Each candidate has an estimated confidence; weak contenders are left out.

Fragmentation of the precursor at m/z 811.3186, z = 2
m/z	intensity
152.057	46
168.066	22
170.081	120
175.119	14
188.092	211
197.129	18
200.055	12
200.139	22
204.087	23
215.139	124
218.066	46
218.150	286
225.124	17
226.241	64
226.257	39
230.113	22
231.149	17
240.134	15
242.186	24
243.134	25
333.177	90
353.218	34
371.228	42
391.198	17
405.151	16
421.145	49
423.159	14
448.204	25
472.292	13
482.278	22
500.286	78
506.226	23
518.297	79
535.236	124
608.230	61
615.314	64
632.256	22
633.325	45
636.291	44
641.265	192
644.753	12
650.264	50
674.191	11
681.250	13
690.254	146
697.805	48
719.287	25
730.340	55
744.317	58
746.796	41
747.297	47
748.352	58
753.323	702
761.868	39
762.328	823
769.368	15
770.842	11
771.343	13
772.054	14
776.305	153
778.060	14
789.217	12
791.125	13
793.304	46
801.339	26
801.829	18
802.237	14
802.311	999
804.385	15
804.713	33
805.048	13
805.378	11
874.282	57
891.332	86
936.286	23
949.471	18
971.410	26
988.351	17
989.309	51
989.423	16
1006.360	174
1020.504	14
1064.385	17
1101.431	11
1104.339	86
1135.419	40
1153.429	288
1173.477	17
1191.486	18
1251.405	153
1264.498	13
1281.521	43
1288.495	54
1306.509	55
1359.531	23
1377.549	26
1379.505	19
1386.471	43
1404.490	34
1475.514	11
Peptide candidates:
1. ELKFDDGS(+79.97)DSDDAK (0.99)
Chemical formula: C63H97N16O32P
Calculated mass: 1620.6192 Da
Precursor mass error: +2.1 ppm
Backbone bonds with an ion: 13 of 13
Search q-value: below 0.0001
Stretches of unproven order: none
Explained peaks:
218.150 y2
333.177 y3
448.204 y4
535.236 y5
650.264 y6
874.282 y8
989.309 y9
1104.339 y10
1251.405 y11
1379.505 y12
690.254 y12^2
746.796 y13^2
243.134 b2
371.228 b3
518.297 b4
633.325 b5
748.352 b6
805.378 b7
1404.490 b12
1475.514 b13
200.139 y2-18
632.256 y6-18
719.287 y7-98
776.305 y8-98
891.332 y9-98
1006.360 y10-98
1153.429 y11-98
1281.521 y12-98
641.265 y12-98^2
681.250 y12-18^2
697.805 y13-98^2
225.124 b2-18
353.218 b3-18
500.286 b4-18
615.314 b5-18
730.340 b6-18
989.423 b9-98
1191.486 b11-98
1306.509 b12-98
1386.471 b12-18
1377.549 b13-98
215.139 a2
762.328 prec-98^2
802.311 prec-18^2
242.186 internal LK
391.198 internal KFD
506.226 internal KFDD
747.297 y13^2+i

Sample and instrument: Derived from Arabidopsis thaliana. Recorded for this sample: strain: Col-0; genotype: wild type; material: root; treatment: abscisic acid (ABA); dose: 50 µM; time: 0 min; extract: phosphopeptide enrichment (HAMMOC). Digestion enzyme: trypsin. How were the spectra acquired? On Q Exactive, using HCD.